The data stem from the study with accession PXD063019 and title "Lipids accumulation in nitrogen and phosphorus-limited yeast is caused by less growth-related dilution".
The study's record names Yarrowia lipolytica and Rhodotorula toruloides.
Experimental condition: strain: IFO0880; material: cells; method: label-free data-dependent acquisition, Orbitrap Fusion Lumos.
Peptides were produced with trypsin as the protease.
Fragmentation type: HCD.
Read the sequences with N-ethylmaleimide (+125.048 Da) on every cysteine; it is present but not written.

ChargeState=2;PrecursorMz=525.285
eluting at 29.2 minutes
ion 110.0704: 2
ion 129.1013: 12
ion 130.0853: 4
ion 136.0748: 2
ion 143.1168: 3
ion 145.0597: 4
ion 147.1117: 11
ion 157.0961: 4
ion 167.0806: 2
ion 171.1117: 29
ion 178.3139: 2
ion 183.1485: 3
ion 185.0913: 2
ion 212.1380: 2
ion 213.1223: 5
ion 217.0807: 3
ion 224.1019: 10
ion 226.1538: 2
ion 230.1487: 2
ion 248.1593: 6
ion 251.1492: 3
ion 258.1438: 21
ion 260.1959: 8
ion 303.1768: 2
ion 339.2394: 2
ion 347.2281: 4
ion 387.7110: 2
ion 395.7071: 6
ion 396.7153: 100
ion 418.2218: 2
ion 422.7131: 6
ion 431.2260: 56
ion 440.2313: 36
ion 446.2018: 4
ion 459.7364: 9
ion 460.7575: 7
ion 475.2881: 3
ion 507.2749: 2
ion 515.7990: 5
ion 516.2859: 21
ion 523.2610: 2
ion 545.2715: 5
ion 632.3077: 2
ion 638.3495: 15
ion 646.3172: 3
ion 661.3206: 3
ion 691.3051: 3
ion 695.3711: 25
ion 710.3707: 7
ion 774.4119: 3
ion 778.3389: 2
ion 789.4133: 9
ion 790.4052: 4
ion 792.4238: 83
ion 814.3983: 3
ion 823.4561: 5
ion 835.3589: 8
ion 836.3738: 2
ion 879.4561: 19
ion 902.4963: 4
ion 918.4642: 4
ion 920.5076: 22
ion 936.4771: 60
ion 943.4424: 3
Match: IGSPGYQVTK (0.99)
Modified residues: none; Calculated monoisotopic mass: 1048.5553 Da; Share of listed intensity explained: 76%; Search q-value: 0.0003; Precursor neutral mass: 1048.555 Da
Ion assignments: 129.10 y1-H2O | 130.09 y1-NH3 | 136.07 imm Y | 143.12 a2 | 145.06 GS internal | 147.11 y1 | 157.10 SP-CO internal | 167.08 SP-H2O internal | 171.11 b2 | 185.09 SP internal | 230.15 a3 | 248.16 y2 | 258.14 b3 | 347.23 y3 | 387.71 y7-H2O++ | 396.72 y7++ | 431.23 y8-H2O++ | 440.23 y8++ | 446.20 PGYQ internal | 459.74 y9-H2O++ | 475.29 y4 | 545.27 PGYQV internal | 638.35 y5 | 646.32 PGYQVT internal | 695.37 y6 | 774.41 y7-H2O | 792.42 y7 | 879.46 y8 | 918.46 y9-H2O | 936.48 y9